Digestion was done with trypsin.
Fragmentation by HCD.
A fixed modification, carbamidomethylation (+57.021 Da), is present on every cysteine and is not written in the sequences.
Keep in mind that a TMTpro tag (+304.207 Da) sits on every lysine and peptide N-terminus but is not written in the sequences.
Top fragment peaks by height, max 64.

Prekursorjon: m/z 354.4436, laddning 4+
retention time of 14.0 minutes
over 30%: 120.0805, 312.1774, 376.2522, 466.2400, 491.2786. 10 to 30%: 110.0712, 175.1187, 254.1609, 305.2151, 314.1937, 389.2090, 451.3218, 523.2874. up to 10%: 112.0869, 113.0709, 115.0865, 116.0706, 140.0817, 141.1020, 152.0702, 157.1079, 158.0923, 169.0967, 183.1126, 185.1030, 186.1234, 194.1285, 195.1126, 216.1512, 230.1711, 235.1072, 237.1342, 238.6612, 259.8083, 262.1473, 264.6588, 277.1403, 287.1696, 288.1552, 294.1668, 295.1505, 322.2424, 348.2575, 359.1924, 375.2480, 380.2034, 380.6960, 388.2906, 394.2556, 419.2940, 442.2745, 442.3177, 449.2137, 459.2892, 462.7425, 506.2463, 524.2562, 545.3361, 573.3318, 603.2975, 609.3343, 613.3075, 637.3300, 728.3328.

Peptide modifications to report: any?
Nope.

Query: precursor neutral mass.
Subtract 1.00728 from the m/z and multiply the result by 4: 1413.745 Da.

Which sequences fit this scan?
ADFPRPDHR, firm

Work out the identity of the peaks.
175.12 -> y1, 312.18 -> y2, 524.26 -> y4, 389.21 -> y6++, 259.81 -> y6+++, 462.74 -> y7++, 376.25 -> b1, 491.28 -> b2, 157.11 -> y1-H2O, 158.09 -> y1-NH3, 294.17 -> y2-H2O, 295.15 -> y2-NH3, 506.25 -> y4-H2O, 380.20 -> y6-H2O++, 380.70 -> y6-NH3++, 348.26 -> a1, 254.16 -> PR internal, 466.24 -> PRPD internal, 603.30 -> PRPDH internal, 110.07 -> imm H, 112.09 -> imm R-NH3, 120.08 -> imm F, 305.22 -> whole tag

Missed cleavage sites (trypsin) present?
Missed sites: 0.

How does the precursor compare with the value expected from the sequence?
The error is +1.1 ppm relative to the theoretical m/z of 354.4432.

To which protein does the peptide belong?
Scaffold attachment factor B2 (SAFB2, Q14151), residues 756 to 764.

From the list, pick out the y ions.
y1, y2, y4, y6 and y7.